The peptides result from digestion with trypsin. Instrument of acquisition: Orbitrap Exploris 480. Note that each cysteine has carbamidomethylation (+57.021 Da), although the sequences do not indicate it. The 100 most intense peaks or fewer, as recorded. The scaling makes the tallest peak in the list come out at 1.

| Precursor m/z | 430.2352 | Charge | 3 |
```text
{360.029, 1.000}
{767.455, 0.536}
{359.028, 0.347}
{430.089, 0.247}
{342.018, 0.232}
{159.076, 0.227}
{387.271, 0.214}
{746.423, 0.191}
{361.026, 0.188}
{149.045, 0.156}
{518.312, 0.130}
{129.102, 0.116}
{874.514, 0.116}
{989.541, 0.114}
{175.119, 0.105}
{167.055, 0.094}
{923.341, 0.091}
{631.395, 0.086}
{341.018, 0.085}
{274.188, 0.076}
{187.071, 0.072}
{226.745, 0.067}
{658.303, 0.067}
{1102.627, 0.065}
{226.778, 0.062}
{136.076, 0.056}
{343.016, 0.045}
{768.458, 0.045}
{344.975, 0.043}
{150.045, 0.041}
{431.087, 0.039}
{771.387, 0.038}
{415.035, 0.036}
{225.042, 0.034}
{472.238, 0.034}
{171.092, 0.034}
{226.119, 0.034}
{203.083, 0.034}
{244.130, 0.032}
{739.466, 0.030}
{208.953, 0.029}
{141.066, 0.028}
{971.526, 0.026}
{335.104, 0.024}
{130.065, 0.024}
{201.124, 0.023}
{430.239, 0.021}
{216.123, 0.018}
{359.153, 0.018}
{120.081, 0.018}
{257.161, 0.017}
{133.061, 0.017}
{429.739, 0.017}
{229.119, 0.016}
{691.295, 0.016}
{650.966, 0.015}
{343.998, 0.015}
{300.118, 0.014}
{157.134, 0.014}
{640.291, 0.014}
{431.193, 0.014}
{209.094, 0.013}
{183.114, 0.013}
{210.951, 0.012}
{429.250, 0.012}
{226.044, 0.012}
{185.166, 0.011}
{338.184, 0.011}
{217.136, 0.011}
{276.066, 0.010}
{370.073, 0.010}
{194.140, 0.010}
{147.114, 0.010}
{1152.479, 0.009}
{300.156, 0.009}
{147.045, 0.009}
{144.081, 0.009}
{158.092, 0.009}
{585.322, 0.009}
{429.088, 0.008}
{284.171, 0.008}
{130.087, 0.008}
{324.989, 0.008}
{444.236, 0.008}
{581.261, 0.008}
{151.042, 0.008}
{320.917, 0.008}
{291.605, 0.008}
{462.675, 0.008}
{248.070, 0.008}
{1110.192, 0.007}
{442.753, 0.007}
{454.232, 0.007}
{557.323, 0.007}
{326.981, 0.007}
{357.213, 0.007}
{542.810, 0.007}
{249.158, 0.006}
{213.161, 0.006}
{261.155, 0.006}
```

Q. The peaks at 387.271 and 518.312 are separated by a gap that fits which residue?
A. With a residue mass of 131.040, methionine (M) matches the gap of 131.041.

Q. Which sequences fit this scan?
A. DALDKDLMLVR (confidence 99%)

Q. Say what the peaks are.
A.
y1	175.119
y2	274.188
y3	387.271
y3^2	194.140
y4	518.312
y5	631.395
y6	746.423
y7	874.514
y8	989.541
y9	1102.627
b2	187.071
b3	300.156
b6	658.303
b7	771.387
y1-NH3	158.092
y2-NH3	257.161
y8-H2O	971.526
y9-H2O^2	542.810
b6-H2O	640.291
a2	159.076
int LDK	357.213
int DKD	359.153
int LDKD	472.238

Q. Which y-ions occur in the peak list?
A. y1, y2, y3, y4, y5, y6, y7, y8 and y9.